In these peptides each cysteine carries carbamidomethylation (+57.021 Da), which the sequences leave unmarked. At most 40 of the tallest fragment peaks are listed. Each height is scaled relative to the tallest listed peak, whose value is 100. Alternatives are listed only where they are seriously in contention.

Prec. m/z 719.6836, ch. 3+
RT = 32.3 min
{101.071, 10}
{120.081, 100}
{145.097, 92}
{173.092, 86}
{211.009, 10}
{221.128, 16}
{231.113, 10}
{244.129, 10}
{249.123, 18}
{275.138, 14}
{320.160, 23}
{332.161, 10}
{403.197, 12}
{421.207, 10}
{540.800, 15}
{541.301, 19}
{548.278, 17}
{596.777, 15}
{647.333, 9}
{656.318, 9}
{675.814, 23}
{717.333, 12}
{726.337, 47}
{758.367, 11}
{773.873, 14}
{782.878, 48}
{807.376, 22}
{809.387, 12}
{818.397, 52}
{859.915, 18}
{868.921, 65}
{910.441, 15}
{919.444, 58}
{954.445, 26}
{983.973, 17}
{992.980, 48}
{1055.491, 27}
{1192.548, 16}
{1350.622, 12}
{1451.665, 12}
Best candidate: TAFTTALTGTHTFCVTNTGR, secure
Elemental formula: C92H145N27O31S
Monoisotopic mass: 2156.0321 Da
Bonds covered: 12 of 19
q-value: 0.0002
From protein: Emp24/gp25L/p24 family protein (BN1205_083560, B6KKN2)
Location: 114-133
Organism: Toxoplasma gondii
Measured neutral mass: 2156.029 Da
Identified fragments:
  548.28 y5
  807.38 y7
  954.45 y8
  1055.49 y9
  1192.55 y10
  596.78 y10++
  1350.62 y12
  675.81 y12++
  1451.67 y13
  726.34 y13++
  782.88 y14++
  818.40 y15++
  868.92 y16++
  919.44 y17++
  992.98 y18++
  173.09 b2
  320.16 b3
  421.21 b4
  717.33 y13-H2O++
  773.87 y14-H2O++
  809.39 y15-H2O++
  859.92 y16-H2O++
  910.44 y17-H2O++
  983.97 y18-H2O++
  403.20 b4-H2O
  145.10 a2
  221.13 internal FT-CO
  231.11 internal FT-H2O
  249.12 internal FT
  120.08 Imm-F

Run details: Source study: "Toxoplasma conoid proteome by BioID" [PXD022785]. The biological source of the sample is Toxoplasma gondii RH. Conditions of this sample: strain: RH Δku80 TATi; material: tachyzoites; treatment: biotin; dose: 150 µM; time: 24 h; medium: ED1 medium in human foreskin fibroblasts; extract: streptavidin pulldown. Protease used: trypsin. Mass spectrometer: Q Exactive.